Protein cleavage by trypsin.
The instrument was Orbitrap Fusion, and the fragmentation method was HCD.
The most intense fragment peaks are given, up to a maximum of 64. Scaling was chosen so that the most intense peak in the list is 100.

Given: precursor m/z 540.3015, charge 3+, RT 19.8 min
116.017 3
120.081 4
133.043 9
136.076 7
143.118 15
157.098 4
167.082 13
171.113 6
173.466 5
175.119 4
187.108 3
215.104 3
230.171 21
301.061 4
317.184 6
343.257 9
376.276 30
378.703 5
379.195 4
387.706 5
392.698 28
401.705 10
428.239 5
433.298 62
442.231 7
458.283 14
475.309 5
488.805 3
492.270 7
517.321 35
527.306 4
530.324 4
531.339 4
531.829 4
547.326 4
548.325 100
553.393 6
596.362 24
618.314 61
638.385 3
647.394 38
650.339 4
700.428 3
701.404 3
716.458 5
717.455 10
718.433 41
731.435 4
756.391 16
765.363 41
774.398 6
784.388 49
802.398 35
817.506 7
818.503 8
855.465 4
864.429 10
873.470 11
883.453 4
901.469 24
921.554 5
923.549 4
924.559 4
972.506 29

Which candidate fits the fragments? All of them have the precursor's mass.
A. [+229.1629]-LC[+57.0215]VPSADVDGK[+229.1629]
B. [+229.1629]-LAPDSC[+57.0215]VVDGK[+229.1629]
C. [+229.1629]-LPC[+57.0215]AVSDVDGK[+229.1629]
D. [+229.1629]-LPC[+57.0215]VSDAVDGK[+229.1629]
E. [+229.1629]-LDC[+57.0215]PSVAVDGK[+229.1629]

E ([+229.1629]-LDC[+57.0215]PSVAVDGK[+229.1629]). The number of matched b and y ions is 6 for A, 6 for B, 6 for C, 8 for D and 12 for E.

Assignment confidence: firm
What each peak is:
m/z 133.043: imm C(cam)
m/z 143.118: VA-CO internal
m/z 171.113: VA internal
m/z 187.108: SV internal
m/z 215.104: VD internal
m/z 230.171: tag ion
m/z 343.257: b1
m/z 376.276: y1
m/z 433.298: y2
m/z 458.283: b2
m/z 548.325: y3
m/z 618.314: b3
m/z 647.394: y4
m/z 700.428: y5-H2O
m/z 701.404: y5-NH3
m/z 718.433: y5
m/z 784.388: b5-H2O
m/z 802.398: b5
m/z 817.506: y6
m/z 873.470: a6
m/z 883.453: b6-H2O
m/z 901.469: b6
m/z 972.506: b7